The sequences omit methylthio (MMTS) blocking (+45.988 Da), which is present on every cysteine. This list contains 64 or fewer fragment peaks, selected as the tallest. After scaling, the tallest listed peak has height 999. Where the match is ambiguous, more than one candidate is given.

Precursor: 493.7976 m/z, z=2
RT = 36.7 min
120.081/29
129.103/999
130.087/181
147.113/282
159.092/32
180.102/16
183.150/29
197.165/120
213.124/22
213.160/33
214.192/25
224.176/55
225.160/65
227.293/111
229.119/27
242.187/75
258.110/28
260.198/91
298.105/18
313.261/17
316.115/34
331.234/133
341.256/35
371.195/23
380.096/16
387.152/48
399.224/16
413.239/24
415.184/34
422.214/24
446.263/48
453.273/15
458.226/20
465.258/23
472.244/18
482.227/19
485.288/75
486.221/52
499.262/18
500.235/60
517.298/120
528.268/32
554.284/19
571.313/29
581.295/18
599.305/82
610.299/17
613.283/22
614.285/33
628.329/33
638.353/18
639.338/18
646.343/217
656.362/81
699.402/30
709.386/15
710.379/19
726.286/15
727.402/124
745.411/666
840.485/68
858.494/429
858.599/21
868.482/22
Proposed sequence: KLVEADALK
Assignment confidence: confident
Not ruled out: none found
Elemental formula: C44H79N11O14 | Theoretical neutral mass: 985.5808 Da | Explained intensity: 82% | Cleavages seen: 8 of 8 | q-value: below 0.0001 | Neutral mass: 985.581 Da | Order not fixed by the main ion series: none
Ion assignments: 129.103 is y1-H2O, 130.087 is y1-NH3, 147.113 is y1, 213.160 is internal LV, 214.192 is a2, 224.176 is b2-H2O, 225.160 is b2-NH3, 229.119 is internal VE, 242.187 is b2, 258.110 is internal ADA, 260.198 is y2, 298.105 is internal EAD-H2O, 313.261 is a3, 316.115 is internal EAD, 331.234 is y3, 341.256 is b3, 371.195 is internal ADAL, 387.152 is internal EADA, 413.239 is internal LVEA, 415.184 is internal VEAD, 446.263 is y4, 453.273 is b4-NH3, 485.288 is precursor-NH3^2, 517.298 is y5, 628.329 is y6-H2O, 638.353 is b6-H2O, 639.338 is b6-NH3, 646.343 is y6, 656.362 is b6, 699.402 is a7, 709.386 is b7-H2O, 710.379 is b7-NH3, 727.402 is b7, 745.411 is y7, 840.485 is b8, 858.494 is y8

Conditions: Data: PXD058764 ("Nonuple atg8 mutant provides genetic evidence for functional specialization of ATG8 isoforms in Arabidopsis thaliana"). The sample was obtained from Arabidopsis thaliana. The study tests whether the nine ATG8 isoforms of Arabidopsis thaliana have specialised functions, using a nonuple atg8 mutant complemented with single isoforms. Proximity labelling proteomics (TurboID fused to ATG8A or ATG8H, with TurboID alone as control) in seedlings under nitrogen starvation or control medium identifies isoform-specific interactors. Experimental condition: strain: Col-0; material: seedlings, 7-day-old; extract: streptavidin pull-down of biotinylated proteins, on-bead trypsin digest. Cleavage enzyme: trypsin. Acquired on Orbitrap Exploris 480 with HCD.